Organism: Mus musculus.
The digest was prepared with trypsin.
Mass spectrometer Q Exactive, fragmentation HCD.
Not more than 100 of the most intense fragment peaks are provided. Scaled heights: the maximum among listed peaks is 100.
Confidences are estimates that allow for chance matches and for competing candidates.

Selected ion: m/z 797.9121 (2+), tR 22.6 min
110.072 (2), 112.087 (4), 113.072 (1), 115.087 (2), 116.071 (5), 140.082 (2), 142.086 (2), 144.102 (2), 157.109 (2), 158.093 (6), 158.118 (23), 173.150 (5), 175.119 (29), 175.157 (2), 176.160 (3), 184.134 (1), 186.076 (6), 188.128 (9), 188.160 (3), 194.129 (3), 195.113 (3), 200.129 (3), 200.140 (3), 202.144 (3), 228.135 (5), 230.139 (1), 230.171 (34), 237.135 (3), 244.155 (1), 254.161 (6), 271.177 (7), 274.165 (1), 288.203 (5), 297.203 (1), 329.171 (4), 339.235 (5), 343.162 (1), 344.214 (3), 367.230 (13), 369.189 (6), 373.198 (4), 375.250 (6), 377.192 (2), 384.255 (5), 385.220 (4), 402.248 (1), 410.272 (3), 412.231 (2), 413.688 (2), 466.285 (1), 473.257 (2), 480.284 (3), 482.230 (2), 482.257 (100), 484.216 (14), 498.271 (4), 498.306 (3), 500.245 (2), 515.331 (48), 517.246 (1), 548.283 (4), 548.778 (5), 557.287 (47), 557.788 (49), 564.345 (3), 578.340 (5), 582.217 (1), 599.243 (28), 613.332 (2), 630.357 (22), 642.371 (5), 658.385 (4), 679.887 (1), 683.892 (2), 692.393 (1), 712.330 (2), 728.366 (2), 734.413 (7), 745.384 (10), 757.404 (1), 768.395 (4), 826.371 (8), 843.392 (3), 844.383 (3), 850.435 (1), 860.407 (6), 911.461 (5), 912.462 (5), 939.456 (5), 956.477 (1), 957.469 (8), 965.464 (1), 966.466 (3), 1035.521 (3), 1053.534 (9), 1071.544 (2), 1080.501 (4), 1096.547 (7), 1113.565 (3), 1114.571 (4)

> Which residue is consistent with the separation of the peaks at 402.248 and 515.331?
That is a gap of 113.083, so it matches leucine or isoleucine (L/I) (residue mass 113.084).

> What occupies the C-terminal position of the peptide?
Arginine, symbol R.

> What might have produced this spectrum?
[TMT6plex]-HDPRDDDLNLR
Estimated confidence: 0.99
Runners-up: none close

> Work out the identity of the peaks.
175.119 = y1, 288.203 = y2, 402.248 = y3, 515.331 = y4, 630.357 = y5, 745.384 = y6, 373.198 = y6++, 860.407 = y7, 1113.565 = y9, 557.287 = y9++, 367.230 = b1, 482.257 = b2, 850.435 = b5, 965.464 = b6, 1080.501 = b7, 157.109 = y1-H2O, 158.093 = y1-NH3, 271.177 = y2-NH3, 385.220 = y3-NH3, 498.306 = y4-NH3, 613.332 = y5-NH3, 843.392 = y7-NH3, 500.245 = y8-NH3++, 1096.547 = y9-NH3, 548.283 = y9-H2O++, 548.778 = y9-NH3++, 339.235 = a1, 200.140 = int LN-CO, 228.135 = int LN, 254.161 = int PR, 343.162 = int DLN, 369.189 = int DPR, 484.216 = int DPRD, 599.243 = int PRDDD, 712.330 = int PRDDDL, 110.072 = H immonium, 112.087 = R-NH3 immonium, 230.171 = cleaved tag, 557.788 = y9++ 13C, 1114.571 = y9 13C